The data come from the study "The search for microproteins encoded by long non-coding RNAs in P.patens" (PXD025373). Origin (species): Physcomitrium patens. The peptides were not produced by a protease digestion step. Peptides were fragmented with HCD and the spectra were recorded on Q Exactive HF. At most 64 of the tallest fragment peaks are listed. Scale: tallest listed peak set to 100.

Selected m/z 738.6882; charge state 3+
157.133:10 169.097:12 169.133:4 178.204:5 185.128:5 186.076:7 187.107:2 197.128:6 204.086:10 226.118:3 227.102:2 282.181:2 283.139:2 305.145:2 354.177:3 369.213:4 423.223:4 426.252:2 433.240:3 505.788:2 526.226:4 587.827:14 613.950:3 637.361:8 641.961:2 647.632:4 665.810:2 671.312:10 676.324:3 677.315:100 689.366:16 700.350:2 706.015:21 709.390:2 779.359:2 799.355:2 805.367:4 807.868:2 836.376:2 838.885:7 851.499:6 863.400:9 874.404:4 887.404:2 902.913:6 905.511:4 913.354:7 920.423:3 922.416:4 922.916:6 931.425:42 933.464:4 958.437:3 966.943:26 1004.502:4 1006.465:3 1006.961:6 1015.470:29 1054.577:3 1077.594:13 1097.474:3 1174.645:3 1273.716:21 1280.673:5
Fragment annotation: 305.145 = y3 +NTA, 433.240 = y4 +K, 676.324 = y6 +NE, 805.367 = y7 +E, 933.464 = y8 +K, 1004.502 = y9 +A, 838.885 = y15++, 874.404 = y16++ +A, 902.913 = y17++ +G, 931.425 = y18++ +G, 966.943 = y19++ +A, 1015.470 = y20++ +P, 677.315 = y20+++, 185.128 = b2 +AL, 282.181 = b3 +P, 1097.474 = b12, 922.416 = y18-H2O++, 922.916 = y18-NH3++, 958.437 = y19-NH3++, 1006.465 = y20-H2O++, 1006.961 = y20-NH3++, 157.133 = a2, 226.118 = PAG internal, 283.139 = PAGG internal, 354.177 = PAGGA internal
Suggested sequence: ALPAGGAGDEEELAKENEKNTA
Conf.: 99%
Modified residues: none
Elemental formula: C91H148N26O38
Calculated monoisotopic mass: 2213.0448 Da
Precursor mass error: -0.9 ppm
Share of listed intensity explained: 55%
Bonds covered: 13 of 21
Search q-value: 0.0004